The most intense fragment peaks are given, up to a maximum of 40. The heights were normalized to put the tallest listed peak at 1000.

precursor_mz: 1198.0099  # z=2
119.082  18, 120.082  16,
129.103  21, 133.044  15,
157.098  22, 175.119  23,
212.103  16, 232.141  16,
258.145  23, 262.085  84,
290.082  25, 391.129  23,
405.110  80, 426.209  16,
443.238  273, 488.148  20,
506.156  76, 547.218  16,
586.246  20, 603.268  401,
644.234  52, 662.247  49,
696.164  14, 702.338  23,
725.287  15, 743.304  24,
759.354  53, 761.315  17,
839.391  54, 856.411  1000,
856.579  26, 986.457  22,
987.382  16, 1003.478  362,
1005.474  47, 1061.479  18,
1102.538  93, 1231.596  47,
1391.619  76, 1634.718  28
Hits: {"GVTC[Carbamidomethyl]EDVNEC[Carbamidomethyl]EVFPGVC[Carbamidomethyl]PNGR": 0.99}
PTMs: carbamidomethylation on C4, carbamidomethylation on C10 and carbamidomethylation on C17; Theoretical neutral mass: 2394.0039 Da; Explained intensity: 95%; Bonds covered: 16 of 20; Taxon: Homo sapiens; Precursor neutral mass: 2394.005 Da; Residues whose order the peaks leave open: G1-V2, C4-E5, N8-E9, P18-N19
Peak annotations: 120.082 F immonium, 129.103 a2, 133.044 C(cam) immonium, 157.098 b2, 175.119 y1, 212.103 internal PN, 232.141 y2, 258.145 b3, 262.085 internal TC[Carbamidomethyl], 290.082 internal C[Carbamidomethyl]E, 391.129 internal TC[Carbamidomethyl]E, 405.110 internal C[Carbamidomethyl]ED, 426.209 y4-NH3, 443.238 y4, 506.156 internal TC[Carbamidomethyl]ED, 547.218 b5, 586.246 y5-NH3, 603.268 y5, 644.234 b6-H2O, 662.247 b6, 702.338 y6, 743.304 b7-H2O, 759.354 y7, 761.315 b7, 839.391 y8-NH3, 856.411 y8, 986.457 y9-NH3, 987.382 b9-NH3, 1003.478 y9, 1102.538 y10, 1231.596 y11, 1391.619 y12, 1634.718 y14

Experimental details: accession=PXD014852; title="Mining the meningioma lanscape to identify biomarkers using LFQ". Origin (species): Homo sapiens. Experimental condition: material: brain tumor tissue; clinical group: meningioma. Proteins were proteolysed with trypsin. Acquisition details: instrument Q Exactive, fragmentation HCD.